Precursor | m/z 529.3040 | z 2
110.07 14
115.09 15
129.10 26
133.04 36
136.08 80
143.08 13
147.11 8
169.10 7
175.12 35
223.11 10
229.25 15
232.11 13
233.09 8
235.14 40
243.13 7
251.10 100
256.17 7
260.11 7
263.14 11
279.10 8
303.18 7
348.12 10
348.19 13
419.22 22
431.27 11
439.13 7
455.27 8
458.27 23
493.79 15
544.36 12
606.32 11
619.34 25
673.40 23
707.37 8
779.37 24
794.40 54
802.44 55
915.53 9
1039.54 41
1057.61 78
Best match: AAIEEIKQR (0.99)
Modified residues: none
Formula: C45H80N14O15
Explained intensity: 25%
Bond coverage: 8 of 8
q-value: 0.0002
From protein: Nucleolar protein 12 (Nol12, Q8BG17)
Position in protein: 45-53
Order not fixed by the main ion series: none
Annotation: 115.09: a2, 143.08: b2, 175.12: y1, 256.17: b3, 303.18: y2, 431.27: y3, 458.27: y7++, 493.79: y8++, 544.36: y4, 673.40: y5, 802.44: y6, 915.53: y7

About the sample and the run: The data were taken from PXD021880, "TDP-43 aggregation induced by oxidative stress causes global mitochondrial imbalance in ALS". The sample comes from Mus musculus. Proteins were cut into peptides with trypsin. Run on Q Exactive HF. The peak lists were processed by MaxQuant, which moves fragments of known charge to their 1+ m/z.